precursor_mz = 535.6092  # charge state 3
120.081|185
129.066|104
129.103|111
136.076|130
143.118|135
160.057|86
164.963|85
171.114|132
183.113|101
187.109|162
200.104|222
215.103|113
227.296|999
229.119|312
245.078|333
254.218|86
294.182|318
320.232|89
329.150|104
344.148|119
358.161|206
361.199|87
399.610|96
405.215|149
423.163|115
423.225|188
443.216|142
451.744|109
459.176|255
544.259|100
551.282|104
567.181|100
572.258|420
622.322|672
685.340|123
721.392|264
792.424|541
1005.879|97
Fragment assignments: y5+ at 622.32 | y7+ at 792.42 | b5+ at 572.26 | int(DE) at 245.08 | y2+ at 294.18 | b2+ at 229.12 | y6+ at 721.39 | int(DVDE) at 459.18 | int(QA) at 200.10 | int(DEL) at 358.16 | y3+ at 423.23 | imm(F) at 120.08 | int(DV-CO) at 187.11 | y3-H2O+ at 405.22 | b4+ at 443.22 | int(AV-CO) at 143.12 | int(AV) at 171.11 | b6+ at 685.34 | int(VDE) at 344.15 | int(DV) at 215.10 | y1-H2O+ at 129.10 | y8-H2O++ at 451.74 | y4+ at 551.28 | a5+ at 544.26 | y6++ at 361.20
Possible sequences:
1. IDVDELQAVAQEFK | confident
PTMs: none; Molecular formula: C71H113N17O25; Matched intensity: 72%; Cleavages seen: 10 of 13; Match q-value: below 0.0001; Protein match: Thioredoxin H5 (TRX5, Q39241); Protein's organism: Arabidopsis thaliana; Neutral mass: 1603.806 Da

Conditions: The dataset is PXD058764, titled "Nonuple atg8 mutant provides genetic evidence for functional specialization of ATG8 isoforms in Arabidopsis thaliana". Organism: Arabidopsis thaliana. Sample conditions: strain: Col-0; material: seedlings, 7-day-old; extract: streptavidin pull-down of biotinylated proteins, on-bead trypsin digest. Proteolysis: trypsin. Recorded with HCD fragmentation (instrument: Orbitrap Exploris 480).